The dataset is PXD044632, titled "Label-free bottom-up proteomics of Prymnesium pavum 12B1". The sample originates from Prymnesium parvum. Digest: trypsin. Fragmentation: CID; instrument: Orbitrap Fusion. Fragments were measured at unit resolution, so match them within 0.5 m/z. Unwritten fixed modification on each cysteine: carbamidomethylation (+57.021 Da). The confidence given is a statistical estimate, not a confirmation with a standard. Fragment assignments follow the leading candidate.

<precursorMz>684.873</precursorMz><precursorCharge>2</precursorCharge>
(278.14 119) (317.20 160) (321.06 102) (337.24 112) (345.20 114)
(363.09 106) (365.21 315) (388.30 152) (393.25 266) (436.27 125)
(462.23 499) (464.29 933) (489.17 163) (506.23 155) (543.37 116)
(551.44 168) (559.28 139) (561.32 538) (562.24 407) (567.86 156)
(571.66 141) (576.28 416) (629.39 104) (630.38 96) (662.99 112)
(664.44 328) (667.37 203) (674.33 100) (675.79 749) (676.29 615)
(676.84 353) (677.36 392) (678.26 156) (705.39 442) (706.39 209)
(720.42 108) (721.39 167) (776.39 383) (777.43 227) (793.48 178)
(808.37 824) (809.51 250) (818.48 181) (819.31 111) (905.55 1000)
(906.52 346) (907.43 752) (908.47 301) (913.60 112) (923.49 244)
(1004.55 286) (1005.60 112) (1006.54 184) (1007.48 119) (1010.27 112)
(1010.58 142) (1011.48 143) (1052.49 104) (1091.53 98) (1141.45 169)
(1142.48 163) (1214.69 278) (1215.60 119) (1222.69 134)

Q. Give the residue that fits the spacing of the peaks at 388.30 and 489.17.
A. The distance between the peaks is 100.87, which fits the residue mass of threonine (T), 101.05.

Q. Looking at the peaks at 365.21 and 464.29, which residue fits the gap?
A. The two peaks differ by 99.08; this matches valine (V), residue mass 99.07.

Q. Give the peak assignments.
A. y3+ = 317.20 | a4+ = 337.24 | b4+ = 365.21 | y4+ = 388.30 | a5+ = 436.27 | b5+ = 464.29 | y5+ = 489.17 | b6+ = 551.44 | y6-NH3+ or y11++ = 559.28 | y6+ = 576.28 | b7+ = 664.44 | p-H2O++ = 675.79 | y7+ = 705.39 | y7+ M+1 = 706.39 | b8+ = 793.48 | y8+ = 818.48 | y8+ M+1 = 819.31 | y9+ = 905.55 | y9+ M+1 = 906.52 | y10+ = 1004.55 | y10+ M+1 = 1005.60 | b11+ = 1052.49 | y12+ = 1214.69 | y12+ M+1 = 1215.60

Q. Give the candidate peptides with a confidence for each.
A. GPPLVSLESTAAAR, confident

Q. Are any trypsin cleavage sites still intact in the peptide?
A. None.

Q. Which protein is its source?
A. Cytochrome P450 (AB1Y20_010366, A0AB34IS10), residues 59 to 72.